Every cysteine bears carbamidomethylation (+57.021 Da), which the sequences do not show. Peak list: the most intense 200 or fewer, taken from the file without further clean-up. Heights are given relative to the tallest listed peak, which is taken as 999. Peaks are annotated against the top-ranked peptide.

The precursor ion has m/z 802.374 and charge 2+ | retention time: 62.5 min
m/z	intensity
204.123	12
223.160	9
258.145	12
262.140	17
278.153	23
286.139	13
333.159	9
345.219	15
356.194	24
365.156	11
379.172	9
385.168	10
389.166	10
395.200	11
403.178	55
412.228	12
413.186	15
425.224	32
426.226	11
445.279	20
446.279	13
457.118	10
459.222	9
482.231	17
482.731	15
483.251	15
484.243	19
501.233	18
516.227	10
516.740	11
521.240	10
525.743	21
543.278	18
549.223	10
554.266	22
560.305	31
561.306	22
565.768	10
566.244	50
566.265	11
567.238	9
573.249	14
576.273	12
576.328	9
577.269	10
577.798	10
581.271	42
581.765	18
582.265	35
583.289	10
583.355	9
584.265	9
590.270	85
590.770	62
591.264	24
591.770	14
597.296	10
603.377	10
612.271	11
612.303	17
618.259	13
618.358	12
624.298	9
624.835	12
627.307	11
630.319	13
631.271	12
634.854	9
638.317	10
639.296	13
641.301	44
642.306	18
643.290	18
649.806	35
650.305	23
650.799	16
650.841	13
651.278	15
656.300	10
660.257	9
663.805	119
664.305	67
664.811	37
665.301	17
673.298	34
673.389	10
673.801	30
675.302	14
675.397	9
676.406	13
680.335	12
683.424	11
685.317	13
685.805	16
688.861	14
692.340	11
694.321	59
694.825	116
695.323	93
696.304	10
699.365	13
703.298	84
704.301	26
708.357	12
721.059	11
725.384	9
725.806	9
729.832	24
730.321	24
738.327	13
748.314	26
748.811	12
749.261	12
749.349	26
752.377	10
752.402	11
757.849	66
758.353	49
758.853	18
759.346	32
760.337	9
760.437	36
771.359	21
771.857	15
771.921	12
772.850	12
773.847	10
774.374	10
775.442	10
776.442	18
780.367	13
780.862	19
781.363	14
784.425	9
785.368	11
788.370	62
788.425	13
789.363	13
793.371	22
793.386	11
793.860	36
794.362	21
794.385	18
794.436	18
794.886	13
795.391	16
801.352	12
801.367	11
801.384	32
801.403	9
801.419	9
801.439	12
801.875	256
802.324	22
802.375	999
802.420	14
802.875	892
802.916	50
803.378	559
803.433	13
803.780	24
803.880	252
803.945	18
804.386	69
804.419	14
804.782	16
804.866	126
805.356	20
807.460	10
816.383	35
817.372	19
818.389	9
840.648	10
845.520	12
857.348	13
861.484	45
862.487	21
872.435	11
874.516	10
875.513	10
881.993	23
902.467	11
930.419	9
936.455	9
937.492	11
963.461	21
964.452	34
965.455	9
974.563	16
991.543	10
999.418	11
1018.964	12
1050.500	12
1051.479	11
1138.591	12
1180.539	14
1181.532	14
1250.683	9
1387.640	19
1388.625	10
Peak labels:
278.153: y2 +MK
425.224: y3 +F
554.266: y4 +E
641.301: y5 +S
788.370: y6 +F
403.178: b3 +RMD
566.244: b4 +Y
703.298: b5 +H
816.383: b6 +L
963.461: b7 +F
482.231: b7++
1050.500: b8 +S
525.743: b8++
590.270: b9++ +E
663.805: b10++ +F
649.806: y10-H2O++
385.168: b3-H2O
549.223: b4-NH3
516.740: b8-H2O++
581.271: b9-H2O++
581.765: b9-NH3++
793.371: parent-H2O++
793.860: parent-NH3++
802.375: parent++
426.226: y3 isotope
482.731: b7++ isotope
590.770: b9++ isotope
642.306: y5 isotope
650.305: y10-H2O++ isotope
664.305: b10++ isotope
664.811: b10++ 2nd isotope
704.301: b5 isotope
794.362: parent-NH3++ isotope
802.875: parent++ isotope
803.378: parent++ 2nd isotope
803.880: parent++ 3rd isotope
Candidate: RMDYHLFSEFMK
Est. probability: 0.99
Intensity explained: 55%
Bond coverage: 8 of 11
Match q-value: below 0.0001
Measured neutral mass: 1602.733 Da

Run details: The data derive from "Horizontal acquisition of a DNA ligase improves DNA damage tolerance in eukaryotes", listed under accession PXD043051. Sample organism: Adineta vaga. Bdelloid rotifer Adineta vaga was exposed to X-ray radiation and its soluble proteome was compared with non-irradiated animals at several times after irradiation. The aim was to find proteins induced by ionizing radiation, such as a horizontally acquired DNA ligase. Sample details: material: whole animal soluble protein extract. The enzyme used for digestion was trypsin. Instrument of acquisition: timsTOF Pro.